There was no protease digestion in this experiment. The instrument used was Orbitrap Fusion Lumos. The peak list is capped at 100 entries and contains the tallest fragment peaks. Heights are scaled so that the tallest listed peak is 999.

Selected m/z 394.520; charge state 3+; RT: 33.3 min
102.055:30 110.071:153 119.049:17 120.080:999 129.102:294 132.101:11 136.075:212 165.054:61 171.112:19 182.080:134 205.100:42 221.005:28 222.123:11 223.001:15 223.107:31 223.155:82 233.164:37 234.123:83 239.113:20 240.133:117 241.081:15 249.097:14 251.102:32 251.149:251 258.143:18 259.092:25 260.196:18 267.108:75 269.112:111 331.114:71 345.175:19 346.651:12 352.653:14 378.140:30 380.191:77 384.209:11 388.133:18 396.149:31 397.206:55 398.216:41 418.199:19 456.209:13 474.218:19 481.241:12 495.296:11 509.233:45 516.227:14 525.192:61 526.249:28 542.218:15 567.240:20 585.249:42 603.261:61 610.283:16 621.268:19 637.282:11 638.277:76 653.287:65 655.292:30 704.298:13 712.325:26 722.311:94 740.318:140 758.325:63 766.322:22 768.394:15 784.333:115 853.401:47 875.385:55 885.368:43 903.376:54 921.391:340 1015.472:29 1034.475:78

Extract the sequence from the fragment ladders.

With m/z 394.520 and charge 3+, the precursor has a neutral mass of 1180.538 Da.

y series, reading in from the C-terminus, initial value water plus a proton (19.018):
y1 182.080: +163.062 = Y
y2 269.112: +87.032 = S
y3 397.206: +128.094 = K
y4 526.249: +129.043 = E
y5 655.292: +129.043 = E
y6 784.333: +129.041 = E
y7 921.391: +137.058 = H
y8 1034.475: +113.084 = L/I
The whole peptide (MH+) lies 147.07 above the last y ion, matching F

It matches FLHEEEKSY, which is 1180.540 Da by calculation. The steps do not tell L from I, so the letters chosen there are not shown by the ladders.

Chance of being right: 99%
Fragment matches: 102.055 [imm E], 110.071 [imm H], 120.080 [imm F], 136.075 [imm Y], 182.080 [y1], 223.155 [internal LH-CO], 233.164 [a2], 239.113 [internal HE-CO], 240.133 [internal EK-H2O], 241.081 [internal EE-H2O], 249.097 [internal HE-H2O], 251.102 [y2-H2O], 251.149 [internal LH], 258.143 [internal EK], 259.092 [internal EE], 267.108 [internal HE], 269.112 [y2], 345.175 [internal EKS], 378.140 [internal HEE-H2O], 380.191 [internal LHE], 388.133 [internal EEE], 396.149 [internal HEE], 397.206 [y3], 398.216 [b3], 474.218 [internal EEKS], 509.233 [internal LHEE], 516.227 [internal EEEK], 525.192 [internal HEEE], 526.249 [y4], 637.282 [y5-H2O], 655.292 [y5], 766.322 [y6-H2O], 784.333 [y6], 903.376 [y7-H2O], 921.391 [y7], 1034.475 [y8]